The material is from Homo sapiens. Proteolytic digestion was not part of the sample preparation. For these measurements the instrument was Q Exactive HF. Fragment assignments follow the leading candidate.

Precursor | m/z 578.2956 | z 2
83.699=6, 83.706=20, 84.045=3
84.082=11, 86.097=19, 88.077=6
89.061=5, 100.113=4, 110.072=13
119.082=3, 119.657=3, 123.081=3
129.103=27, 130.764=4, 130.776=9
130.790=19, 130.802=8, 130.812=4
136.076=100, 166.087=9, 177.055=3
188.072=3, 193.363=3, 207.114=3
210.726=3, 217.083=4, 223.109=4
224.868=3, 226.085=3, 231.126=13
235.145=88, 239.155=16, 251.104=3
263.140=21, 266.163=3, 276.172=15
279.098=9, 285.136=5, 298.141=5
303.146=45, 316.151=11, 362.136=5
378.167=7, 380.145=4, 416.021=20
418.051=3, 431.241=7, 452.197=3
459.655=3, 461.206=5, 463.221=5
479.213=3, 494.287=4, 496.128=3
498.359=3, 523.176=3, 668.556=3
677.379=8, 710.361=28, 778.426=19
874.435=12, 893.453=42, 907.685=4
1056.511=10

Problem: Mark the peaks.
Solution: 166.09 [y(1) +F] | 303.15 [y(2) +H] | 431.24 [y(3) +K] | 677.38 [y(5) +VF] | 778.43 [y(6) +T] | 893.45 [y(7) +D] | 1056.51 [y(8) +Y] | 263.14 [b(2) +VY] | 378.17 [b(3) +D] | 479.21 [b(4) +T] | 285.14 [y(2)-H2O] | 461.21 [b(4)-H2O] | 235.15 [a(2)] | 217.08 [int(DT)] | 251.10 [int(YD-CO)] | 266.16 [int(KH)] | 276.17 [int(FK)] | 279.10 [int(YD)] | 298.14 [int(DTV-H2O)] | 316.15 [int(DTV)] | 362.14 [int(YDT-H2O)] | 380.15 [int(YDT)] | 463.22 [int(DTVF)] | 84.08 [immonium K-NH3] | 110.07 [immonium H] | 136.08 [immonium Y]

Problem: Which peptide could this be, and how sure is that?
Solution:
1. VYDTVFKHF (prob. 0.99)

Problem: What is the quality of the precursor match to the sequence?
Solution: The calculated value is m/z 578.2953, and the resulting error is +0.5 ppm.

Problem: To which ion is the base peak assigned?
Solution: Assignment for m/z 136.076: immonium Y, i.e. the immonium ion of tyrosine.